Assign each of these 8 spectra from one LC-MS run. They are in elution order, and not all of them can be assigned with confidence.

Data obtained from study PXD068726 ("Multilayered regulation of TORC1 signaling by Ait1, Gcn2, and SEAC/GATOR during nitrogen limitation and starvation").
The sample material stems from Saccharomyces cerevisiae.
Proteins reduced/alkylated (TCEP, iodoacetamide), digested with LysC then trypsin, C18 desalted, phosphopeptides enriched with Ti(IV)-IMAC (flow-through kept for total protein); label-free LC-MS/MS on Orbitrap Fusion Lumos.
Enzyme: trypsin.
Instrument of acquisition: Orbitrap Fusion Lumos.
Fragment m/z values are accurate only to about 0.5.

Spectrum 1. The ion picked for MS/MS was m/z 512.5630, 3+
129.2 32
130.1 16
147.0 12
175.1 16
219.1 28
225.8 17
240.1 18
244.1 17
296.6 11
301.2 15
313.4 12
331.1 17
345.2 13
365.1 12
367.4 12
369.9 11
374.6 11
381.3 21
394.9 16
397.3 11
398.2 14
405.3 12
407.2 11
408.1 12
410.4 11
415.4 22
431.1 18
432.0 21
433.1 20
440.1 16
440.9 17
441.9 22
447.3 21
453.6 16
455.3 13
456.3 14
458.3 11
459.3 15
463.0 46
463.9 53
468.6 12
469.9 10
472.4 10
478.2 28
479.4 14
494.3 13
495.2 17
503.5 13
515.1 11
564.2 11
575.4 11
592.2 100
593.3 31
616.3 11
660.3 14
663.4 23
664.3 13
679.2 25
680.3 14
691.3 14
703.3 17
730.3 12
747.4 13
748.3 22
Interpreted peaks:
592.2 b(5)
463.9 y(8)-H2O++
129.2 a(1)
593.3 b(5) isotope
478.2 b(4)
331.1 b(3)
244.1 b(2) or y(2)-H3PO4
175.1 y(1)
459.3 y(4)-H3PO4
691.3 b(6)
345.2 y(3)-H3PO4
Peptide call: RSSFNVSSNNTS(ph)R [0.75]; RSSFNVSSNNT(ph)SR [0.20]
Too few site-determining ions to place the modification firmly.
Protein's organism: Saccharomyces cerevisiae

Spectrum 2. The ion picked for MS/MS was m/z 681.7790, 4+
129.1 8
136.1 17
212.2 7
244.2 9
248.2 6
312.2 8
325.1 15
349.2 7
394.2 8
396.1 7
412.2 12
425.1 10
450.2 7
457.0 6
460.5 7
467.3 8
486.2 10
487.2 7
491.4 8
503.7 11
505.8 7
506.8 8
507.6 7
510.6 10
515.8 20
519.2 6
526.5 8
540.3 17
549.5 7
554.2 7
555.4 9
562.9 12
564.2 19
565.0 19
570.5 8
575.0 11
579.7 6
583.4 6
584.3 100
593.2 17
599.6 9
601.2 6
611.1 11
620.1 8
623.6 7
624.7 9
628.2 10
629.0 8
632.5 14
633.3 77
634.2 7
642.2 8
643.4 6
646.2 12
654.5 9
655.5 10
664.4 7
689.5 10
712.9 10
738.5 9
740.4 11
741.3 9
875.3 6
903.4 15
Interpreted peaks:
593.2 b(6)-H2O
136.1 immonium Y
903.4 b(8)
740.4 b(7)
611.1 b(6) or b(11)-H3PO4++
503.7 y(9)-H3PO4++
486.2 y(4)
738.5 y(13)-H3PO4++
467.3 b(4)
349.2 y(3)
554.2 b(5)
460.5 y(8)-H3PO4++
Peptide call: LTDHSGEYFTS(ph)NSTSS(ph)LNHHSSR [0.25]; LTDHSGEYFTSNS(ph)TSS(ph)LNHHSSR [0.10]; LTDHSGEYFTSNST(ph)SS(ph)LNHHSSR [0.10]; LTDHSGEYFTS(ph)NSTS(ph)SLNHHSSR [0.10]
Too few site-determining ions to place the modification firmly.

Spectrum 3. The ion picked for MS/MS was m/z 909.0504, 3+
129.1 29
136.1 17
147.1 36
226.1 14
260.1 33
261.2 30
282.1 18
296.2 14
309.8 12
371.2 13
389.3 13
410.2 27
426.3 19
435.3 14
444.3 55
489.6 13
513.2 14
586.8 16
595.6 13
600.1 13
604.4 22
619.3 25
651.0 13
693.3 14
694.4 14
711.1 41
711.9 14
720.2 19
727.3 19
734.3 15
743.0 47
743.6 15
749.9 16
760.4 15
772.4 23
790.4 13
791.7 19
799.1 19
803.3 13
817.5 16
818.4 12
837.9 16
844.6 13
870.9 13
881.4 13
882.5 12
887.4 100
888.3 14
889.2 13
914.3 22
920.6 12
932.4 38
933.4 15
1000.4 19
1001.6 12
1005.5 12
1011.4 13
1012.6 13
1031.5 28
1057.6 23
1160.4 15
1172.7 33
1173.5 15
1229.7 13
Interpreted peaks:
887.4 b(8)
444.3 b(8)++
932.4 y(8)-H3PO4
147.1 y(1)
260.1 y(2)
1172.7 b(11)
129.1 y(1)-H2O
1031.5 y(9)-H3PO4
619.3 y(5)
772.4 b(7)
1057.6 b(10)
799.1 b(14)++ or b(15)-H3PO4++
1000.4 b(9)
586.8 b(11)++
749.9 b(14)-H3PO4++
1173.5 b(11) isotope
933.4 y(8)-H3PO4 isotope
734.3 y(6)
888.3 b(8) isotope
803.3 y(7)-H3PO4
651.0 b(12)++
389.3 y(3)
870.9 y(15)-H3PO4++
Peptide call: KRDAETADIGDQS(ph)EVES(ph)DTEELK [0.98]
Formula: C103H171N29O53P2
Explained intensity: 46%
Protein's organism: Saccharomyces cerevisiae

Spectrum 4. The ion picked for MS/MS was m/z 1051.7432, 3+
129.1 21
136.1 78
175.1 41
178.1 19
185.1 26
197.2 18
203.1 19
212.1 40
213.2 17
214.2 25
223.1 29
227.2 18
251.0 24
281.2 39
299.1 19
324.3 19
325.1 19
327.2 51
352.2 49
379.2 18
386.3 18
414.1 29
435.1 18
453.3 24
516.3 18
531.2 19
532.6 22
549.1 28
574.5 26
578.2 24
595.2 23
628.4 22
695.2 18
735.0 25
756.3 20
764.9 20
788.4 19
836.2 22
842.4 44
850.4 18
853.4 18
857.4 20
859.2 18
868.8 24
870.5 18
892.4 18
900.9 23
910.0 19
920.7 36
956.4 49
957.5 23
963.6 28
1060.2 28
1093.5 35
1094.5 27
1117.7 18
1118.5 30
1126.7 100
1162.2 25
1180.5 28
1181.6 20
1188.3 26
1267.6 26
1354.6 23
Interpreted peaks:
1126.7 y(20)++
136.1 immonium Y
956.4 y(8)
842.4 y(7)
175.1 y(1)
1093.5 y(9)
223.1 a(2)
963.6 y(17)++
1180.5 y(10)
1094.5 y(9) isotope
1267.6 y(11)
1162.2 y(21)++
251.0 b(2)
1354.6 y(12)
957.5 y(8) isotope
595.2 y(5)
1181.6 y(10) isotope
764.9 y(14)++
435.1 b(4)-H3PO4
Peptide call: YSDS(ph)PNSAPNDSYFSSSSSHNSC(cam)SFGER [0.70]; YSDSPNS(ph)APNDSYFSSSSSHNSC(cam)SFGER [0.15]
Too few site-determining ions to place the modification firmly.
Protein's organism: Saccharomyces cerevisiae

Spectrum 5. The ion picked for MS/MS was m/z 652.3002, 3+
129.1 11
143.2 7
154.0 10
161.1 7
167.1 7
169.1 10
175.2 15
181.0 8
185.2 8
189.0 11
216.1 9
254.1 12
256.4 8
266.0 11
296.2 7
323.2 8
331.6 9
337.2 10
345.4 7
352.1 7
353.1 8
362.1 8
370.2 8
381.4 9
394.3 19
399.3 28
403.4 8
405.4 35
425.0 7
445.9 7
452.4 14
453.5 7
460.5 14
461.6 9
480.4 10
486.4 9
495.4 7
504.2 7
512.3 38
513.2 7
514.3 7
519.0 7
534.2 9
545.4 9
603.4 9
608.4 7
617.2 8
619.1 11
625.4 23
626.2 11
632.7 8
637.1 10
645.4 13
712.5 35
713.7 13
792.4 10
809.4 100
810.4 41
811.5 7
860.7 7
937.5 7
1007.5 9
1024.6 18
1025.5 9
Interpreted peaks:
809.4 y(7)
810.4 y(7) isotope
512.3 y(4)
712.5 y(6)
405.4 y(7)++
399.3 y(3)
625.4 y(5)
1024.6 y(9)
175.2 y(1)
645.4 y(12)-H3PO4++
713.7 y(6) isotope
626.2 y(5) isotope
189.0 b(2)
792.4 y(7)-NH3
1025.5 y(9) isotope
370.2 b(3)
352.1 b(3)-H2O
495.4 y(4)-NH3
513.2 y(4) isotope
608.4 y(5)-NH3
161.1 a(2)
937.5 y(8)
Peptide call: STT(ph)PTS(ph)PVSQPSIISHR [0.75]; S(ph)TTPTS(ph)PVSQPSIISHR [0.10]; STTPT(ph)S(ph)PVSQPSIISHR [0.05]
Too few site-determining ions to place the modification firmly.
Protein's organism: Saccharomyces cerevisiae

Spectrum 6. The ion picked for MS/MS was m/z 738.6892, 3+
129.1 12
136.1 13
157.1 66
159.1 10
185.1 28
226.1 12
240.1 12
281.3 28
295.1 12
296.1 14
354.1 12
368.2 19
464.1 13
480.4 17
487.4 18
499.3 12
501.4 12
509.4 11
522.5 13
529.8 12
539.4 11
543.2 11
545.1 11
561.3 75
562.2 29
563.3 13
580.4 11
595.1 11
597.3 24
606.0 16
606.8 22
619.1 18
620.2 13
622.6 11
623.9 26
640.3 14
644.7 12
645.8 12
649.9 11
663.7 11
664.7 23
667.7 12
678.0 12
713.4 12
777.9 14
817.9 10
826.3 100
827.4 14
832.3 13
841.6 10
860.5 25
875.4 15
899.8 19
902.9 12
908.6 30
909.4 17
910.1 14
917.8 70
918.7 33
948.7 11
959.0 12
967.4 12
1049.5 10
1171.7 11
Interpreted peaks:
826.3 y(15)++ or y(16)-H3PO4++
561.3 y(5)
917.8 b(17)-H2O++ or b(17)-NH3++
157.1 a(2) or y(1)-H2O
562.2 y(5) isotope
281.3 b(3)-H2O or y(5)++
185.1 b(2)
368.2 b(4)-H3PO4
464.1 y(4)
713.4 y(13)++
545.1 b(5)-H2O
543.2 y(5)-H2O
Peptide call: AINS(ph)PIIRPS(ph)SSNGVPTTSR [0.50]; AINS(ph)PIIRPSS(ph)SNGVPTTSR [0.30]; AINS(ph)PIIRPSSS(ph)NGVPTTSR [0.15]
Too few site-determining ions to place the modification firmly.
Protein's organism: Saccharomyces cerevisiae

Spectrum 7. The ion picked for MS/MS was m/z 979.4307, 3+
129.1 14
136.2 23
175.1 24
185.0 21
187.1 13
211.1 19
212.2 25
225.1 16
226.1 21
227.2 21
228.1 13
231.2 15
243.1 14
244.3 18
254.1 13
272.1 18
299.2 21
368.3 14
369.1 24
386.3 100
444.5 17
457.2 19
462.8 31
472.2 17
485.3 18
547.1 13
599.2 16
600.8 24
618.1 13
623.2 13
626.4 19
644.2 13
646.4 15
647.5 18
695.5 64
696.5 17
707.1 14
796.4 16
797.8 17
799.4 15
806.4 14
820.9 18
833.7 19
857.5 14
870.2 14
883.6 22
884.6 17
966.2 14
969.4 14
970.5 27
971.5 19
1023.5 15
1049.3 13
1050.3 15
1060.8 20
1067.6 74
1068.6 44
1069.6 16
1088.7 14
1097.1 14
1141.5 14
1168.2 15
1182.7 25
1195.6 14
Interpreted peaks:
386.3 y(3)
1067.6 y(10)
695.5 y(6)
1068.6 y(10) isotope
970.5 y(9)
175.1 y(1)
136.2 immonium Y
883.6 y(8)
185.0 b(2)-H3PO4
971.5 y(9) isotope
485.3 y(4)
696.5 y(6) isotope
796.4 y(7)
1023.5 y(18)++ or b(10)-H3PO4
243.1 y(4)++
966.2 y(17)++
623.2 b(6)-H2O
Peptide call: TT(ph)SAAEYSDDYEDVQNPSSTPIVPNR [0.35]; TTS(ph)AAEYSDDYEDVQNPSSTPIVPNR [0.30]; T(ph)TSAAEYSDDYEDVQNPSSTPIVPNR [0.25]
Too few site-determining ions to place the modification firmly.
Protein's organism: Saccharomyces cerevisiae

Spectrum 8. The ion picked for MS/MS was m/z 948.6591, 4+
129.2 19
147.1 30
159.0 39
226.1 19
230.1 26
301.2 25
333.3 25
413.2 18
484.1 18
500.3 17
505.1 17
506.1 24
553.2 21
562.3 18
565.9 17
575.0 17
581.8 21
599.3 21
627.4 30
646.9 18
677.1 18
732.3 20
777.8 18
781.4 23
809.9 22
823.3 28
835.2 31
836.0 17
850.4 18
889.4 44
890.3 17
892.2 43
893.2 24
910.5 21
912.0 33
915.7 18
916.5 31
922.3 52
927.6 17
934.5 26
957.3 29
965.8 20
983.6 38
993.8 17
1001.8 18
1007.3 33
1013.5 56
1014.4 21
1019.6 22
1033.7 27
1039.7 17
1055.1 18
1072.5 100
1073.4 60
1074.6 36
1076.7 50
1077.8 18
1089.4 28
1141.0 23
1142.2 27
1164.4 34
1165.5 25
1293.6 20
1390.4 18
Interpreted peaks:
1072.5 b(10)
1073.4 b(10) isotope
1013.5 b(19)-H3PO4++
1076.7 y(19)-H3PO4++
983.6 y(17)-H3PO4++
1164.4 y(10)
835.2 y(14)++
627.4 b(6)
957.3 b(9)
934.5 y(8)
230.1 a(3)
333.3 y(3)
1165.5 y(10) isotope
1141.0 y(20)-H3PO4++
1293.6 y(11)
677.1 y(6)
562.3 y(5)
500.3 a(5)
Peptide call: AADRNVTNDDINNESVS(ph)IDDFLEDDKEDNDTGR [0.55]; AADRNVTNDDINNES(ph)VSIDDFLEDDKEDNDTGR [0.30]
Too few site-determining ions to place the modification firmly.
Protein's organism: Saccharomyces cerevisiae